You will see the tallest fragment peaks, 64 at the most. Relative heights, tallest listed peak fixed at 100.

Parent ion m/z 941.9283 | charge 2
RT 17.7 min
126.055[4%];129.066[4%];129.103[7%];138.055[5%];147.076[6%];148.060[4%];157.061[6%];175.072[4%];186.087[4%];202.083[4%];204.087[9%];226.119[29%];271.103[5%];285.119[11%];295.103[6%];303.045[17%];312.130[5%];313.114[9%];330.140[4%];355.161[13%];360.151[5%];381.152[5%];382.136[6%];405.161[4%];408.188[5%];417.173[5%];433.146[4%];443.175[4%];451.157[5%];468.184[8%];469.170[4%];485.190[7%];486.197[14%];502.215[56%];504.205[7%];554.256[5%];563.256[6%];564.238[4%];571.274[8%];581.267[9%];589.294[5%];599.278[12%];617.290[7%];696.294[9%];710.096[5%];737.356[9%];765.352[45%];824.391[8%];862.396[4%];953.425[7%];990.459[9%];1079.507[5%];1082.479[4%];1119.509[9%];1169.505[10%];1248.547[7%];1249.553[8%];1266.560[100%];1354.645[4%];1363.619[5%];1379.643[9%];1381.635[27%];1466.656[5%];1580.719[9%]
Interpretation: SSQGGSLPSEEKGHPQEE [very high]
Modifications: none
Formula: C76H119N23O33
Monoisotopic mass: 1881.8341 Da
Intensity explained: 65%
From protein: Secretogranin-1 (CHGB, P05060)
Residues: 293-310
Observed mass: 1881.842 Da
Termini: one end was not made by the enzyme
Order taken from the database: G13-H14, Q16-E17
Matched peaks: 147.076 a2 | 148.060 y1 | 157.061 b2-H2O | 175.072 b2 | 186.087 int. QG | 202.083 int. GGS | 226.119 int. PQ | 285.119 b3-H2O | 330.140 int. SQGG | 355.161 int. PQE | 360.151 b4 | 405.161 y3 | 417.173 b5 | 443.175 int. PSEE | 485.190 y4-NH3 | 486.197 b6-H2O | 502.215 y4 | 504.205 b6 | 571.274 int. PSEEK | 589.294 a7 | 599.278 b7-H2O | 617.290 b7 | 696.294 y6 | 824.391 y7 | 953.425 y8 | 1082.479 y9 | 1169.505 y10 | 1248.547 y11-H2O | 1249.553 y11-H2O M+1 | 1266.560 y11 | 1363.619 b14-H2O | 1379.643 y12 | 1381.635 b14 | 1580.719 y15

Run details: The sample analysed here came from Homo sapiens. Cleaved with trypsin. Mass spectrometer Q Exactive HF, fragmentation HCD.